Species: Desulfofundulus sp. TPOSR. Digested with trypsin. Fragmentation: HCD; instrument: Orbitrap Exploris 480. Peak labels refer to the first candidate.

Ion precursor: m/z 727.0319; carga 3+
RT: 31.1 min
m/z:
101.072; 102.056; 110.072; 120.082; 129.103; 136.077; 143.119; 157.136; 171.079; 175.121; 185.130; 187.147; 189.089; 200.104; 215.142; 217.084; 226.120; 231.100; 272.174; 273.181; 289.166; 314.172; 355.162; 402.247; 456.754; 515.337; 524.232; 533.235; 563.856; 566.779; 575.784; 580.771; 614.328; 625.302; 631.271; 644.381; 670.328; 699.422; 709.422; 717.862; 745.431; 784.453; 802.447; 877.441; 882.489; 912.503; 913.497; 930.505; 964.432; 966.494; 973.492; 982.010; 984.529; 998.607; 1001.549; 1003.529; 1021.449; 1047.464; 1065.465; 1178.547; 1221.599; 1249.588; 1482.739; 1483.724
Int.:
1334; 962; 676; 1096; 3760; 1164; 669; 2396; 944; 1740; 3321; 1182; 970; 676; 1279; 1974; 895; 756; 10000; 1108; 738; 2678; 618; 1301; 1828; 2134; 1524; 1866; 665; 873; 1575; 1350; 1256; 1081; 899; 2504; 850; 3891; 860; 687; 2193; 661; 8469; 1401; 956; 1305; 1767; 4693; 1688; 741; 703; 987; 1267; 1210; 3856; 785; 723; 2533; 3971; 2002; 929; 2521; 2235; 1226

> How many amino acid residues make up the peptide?
Residues: 19.

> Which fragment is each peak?
175.121 -> y1 +R, 289.166 -> y2 +N, 402.247 -> y3 +L, 515.337 -> y4 +I, 644.381 -> y5 +E, 745.431 -> y6 +T, 802.447 -> y7 +G, 930.505 -> y8 +Q, 1001.549 -> y9 +A, 982.010 -> y17²⁺, 217.084 -> b2 +SE, 631.271 -> b5 +EER, 1065.465 -> b9, 533.235 -> b9²⁺, 1178.547 -> b10 +L, 1249.588 -> b11 +A, 625.302 -> b11²⁺, 912.503 -> y8-H2O, 913.497 -> y8-NH3, 456.754 -> y8-H2O²⁺, 984.529 -> y9-NH3, 973.492 -> y17-NH3²⁺, 1047.464 -> b9-H2O, 524.232 -> b9-H2O²⁺, 580.771 -> b10-H2O²⁺, 189.089 -> a2, 157.136 -> internal LA-CO, 185.130 -> internal LA, 187.147 -> internal TL-CO, 200.104 -> internal AQ, 215.142 -> internal TL, 231.100 -> internal ET, 101.072 -> Q immonium, 102.056 -> E immonium, 120.082 -> F immonium

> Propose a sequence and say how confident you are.
SEEERFGETLAQGTEILNR, near certain, 99%

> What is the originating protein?
Alanine--tRNA ligase (alaS, A0A6N7IQ18, Desulfofundulus thermobenzoicus), residues 351 to 369 (shared; other genes: 1).